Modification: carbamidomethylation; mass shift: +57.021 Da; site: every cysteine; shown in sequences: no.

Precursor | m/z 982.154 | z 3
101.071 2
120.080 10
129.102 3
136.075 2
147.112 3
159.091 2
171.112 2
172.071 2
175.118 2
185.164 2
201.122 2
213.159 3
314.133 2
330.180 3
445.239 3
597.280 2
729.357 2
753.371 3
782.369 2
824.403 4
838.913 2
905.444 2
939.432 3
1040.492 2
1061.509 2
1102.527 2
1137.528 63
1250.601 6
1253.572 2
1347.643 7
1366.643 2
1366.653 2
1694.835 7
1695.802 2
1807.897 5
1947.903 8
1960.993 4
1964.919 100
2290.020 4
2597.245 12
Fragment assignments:
y1	175.118
y4	597.280
y6	753.371
y7	824.403
y8	939.432
y9	1040.492
y10	1137.528
y11	1250.601
y25	2597.245
b2	201.122
b4	445.239
b12	1253.572
b13	1366.653
b17	1694.835
b18	1807.897
b3-H2O	330.180
b17-H2O++	838.913
internal GL	171.112
internal PTD	314.133
imm(F)	120.080
imm(Y)	136.075
Sequences that fit: {"LSFPEDGAEHGLLLSGALPTDAGVYVCR": "90%"}
Mods: only the fixed ones
Chemical formula: C130H202N34O42S
Theoretical neutral mass: 2943.4437 Da
Explained intensity: 48%
Bonds covered: 13 of 27
From protein: Obscurin-like protein 1 (Obsl1, D3YYU8)
Protein positions: 58-85
Organism: Mus musculus
Order not fixed by the main ion series: L1-S2, E5-L12, L14-A17, G23-V24, Y25-C27

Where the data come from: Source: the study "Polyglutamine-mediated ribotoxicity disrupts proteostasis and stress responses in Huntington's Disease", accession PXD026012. Species listed for the study: Homo sapiens and Mus musculus. Recorded for this sample: method: HCD, Orbitrap MS/MS peak list (MaxQuant). The protease here was trypsin. The peak lists were processed by MaxQuant, which moves fragments of known charge to their 1+ m/z.